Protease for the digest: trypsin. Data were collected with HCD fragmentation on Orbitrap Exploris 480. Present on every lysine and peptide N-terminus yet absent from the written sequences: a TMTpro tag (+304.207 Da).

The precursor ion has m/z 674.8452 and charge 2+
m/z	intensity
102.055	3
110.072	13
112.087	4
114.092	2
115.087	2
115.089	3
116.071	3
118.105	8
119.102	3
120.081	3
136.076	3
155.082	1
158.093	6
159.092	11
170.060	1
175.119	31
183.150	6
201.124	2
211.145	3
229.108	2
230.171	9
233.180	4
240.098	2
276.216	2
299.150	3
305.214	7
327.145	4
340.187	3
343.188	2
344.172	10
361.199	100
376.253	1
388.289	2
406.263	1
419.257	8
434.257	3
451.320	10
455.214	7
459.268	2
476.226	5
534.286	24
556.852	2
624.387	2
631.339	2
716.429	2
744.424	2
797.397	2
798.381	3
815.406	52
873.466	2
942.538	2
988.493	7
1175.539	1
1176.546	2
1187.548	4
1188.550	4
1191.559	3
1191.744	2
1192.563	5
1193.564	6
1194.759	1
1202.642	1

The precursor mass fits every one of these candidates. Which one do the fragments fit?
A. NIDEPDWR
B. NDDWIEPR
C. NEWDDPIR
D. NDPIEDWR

D, that is, NDPIEDWR.

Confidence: secure, 99%
Annotated peaks: 175.12 y(1) +R | 361.20 y(2) +W | 476.23 y(3) +D | 815.41 y(6) +PIE | 419.26 b(1) +N | 534.29 b(2) +D | 631.34 b(3) +P | 744.42 b(4) +I | 873.47 b(5) +E | 988.49 b(6) +D | 158.09 y(1)-NH3 | 343.19 y(2)-H2O | 344.17 y(2)-NH3 | 797.40 y(6)-H2O | 798.38 y(6)-NH3 | 716.43 a(4) | 183.15 int. PI-CO | 211.15 int. PI | 340.19 int. PIE | 455.21 int. DPIE | 102.06 imm. E | 112.09 imm. R-NH3 | 159.09 imm. W | 305.21 tag ion